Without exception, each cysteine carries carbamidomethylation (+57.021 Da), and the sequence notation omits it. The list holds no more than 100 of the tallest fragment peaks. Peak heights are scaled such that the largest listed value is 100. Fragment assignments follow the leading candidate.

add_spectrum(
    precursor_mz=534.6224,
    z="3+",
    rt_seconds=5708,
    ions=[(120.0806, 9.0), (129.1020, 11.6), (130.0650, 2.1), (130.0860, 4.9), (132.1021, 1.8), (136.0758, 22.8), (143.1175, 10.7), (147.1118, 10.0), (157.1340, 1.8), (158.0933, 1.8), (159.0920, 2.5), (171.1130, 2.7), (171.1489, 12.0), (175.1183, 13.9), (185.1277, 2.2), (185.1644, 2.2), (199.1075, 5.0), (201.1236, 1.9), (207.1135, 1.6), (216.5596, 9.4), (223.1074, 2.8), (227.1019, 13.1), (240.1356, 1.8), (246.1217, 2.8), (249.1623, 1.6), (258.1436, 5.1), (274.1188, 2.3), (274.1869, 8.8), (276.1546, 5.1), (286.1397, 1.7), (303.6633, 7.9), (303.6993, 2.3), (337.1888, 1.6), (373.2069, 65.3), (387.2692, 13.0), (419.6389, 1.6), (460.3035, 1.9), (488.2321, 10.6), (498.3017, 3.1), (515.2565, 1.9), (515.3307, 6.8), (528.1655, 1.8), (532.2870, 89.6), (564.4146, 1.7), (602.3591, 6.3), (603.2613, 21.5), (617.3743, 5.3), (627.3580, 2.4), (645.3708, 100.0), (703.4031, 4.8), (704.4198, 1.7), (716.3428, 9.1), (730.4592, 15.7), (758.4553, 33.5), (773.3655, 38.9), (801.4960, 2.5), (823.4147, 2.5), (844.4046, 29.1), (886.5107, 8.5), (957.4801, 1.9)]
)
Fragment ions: 120.0806 -> imm(F) | 129.1020 -> y(1)-H2O | 130.0860 -> y(1)-NH3 | 143.1175 -> internal GI-CO | 147.1118 -> y(1) | 157.1340 -> internal LA-CO | 171.1130 -> internal GI | 185.1277 -> internal LA | 199.1075 -> internal PE-CO | 227.1019 -> internal PE | 258.1436 -> y(2)-H2O | 276.1546 -> y(2) | 286.1397 -> internal GID | 373.2069 -> y(3) | 488.2321 -> y(4) | 515.2565 -> b(4)-NH3 | 532.2870 -> b(4) | 603.2613 -> y(5) | 617.3743 -> a(5) | 627.3580 -> b(5)-H2O | 645.3708 -> b(5) | 716.3428 -> y(6) | 730.4592 -> a(6) | 758.4553 -> b(6) | 773.3655 -> y(7) | 844.4046 -> y(8) | 886.5107 -> b(8) | 957.4801 -> y(9)
Candidate peptides:
1. RFLDLLAGIDDPEK: 0.99
Intensity explained: 77% | Backbone bonds with an ion: 10 of 13 | Taxon: Streptococcus mutans | Residues the ladder does not order: R1-D4

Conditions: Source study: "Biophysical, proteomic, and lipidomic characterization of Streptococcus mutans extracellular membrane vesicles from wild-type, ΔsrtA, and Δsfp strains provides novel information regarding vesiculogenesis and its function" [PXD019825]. Organism: Streptococcus mutans serotype C. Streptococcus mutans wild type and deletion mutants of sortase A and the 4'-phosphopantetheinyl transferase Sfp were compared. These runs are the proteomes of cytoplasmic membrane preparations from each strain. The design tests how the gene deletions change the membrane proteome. The sample: material: cytoplasmic membrane; medium: Terleckyj defined medium; genotype: wild type. Peptides were produced with trypsin as the protease. Run on Q Exactive HF.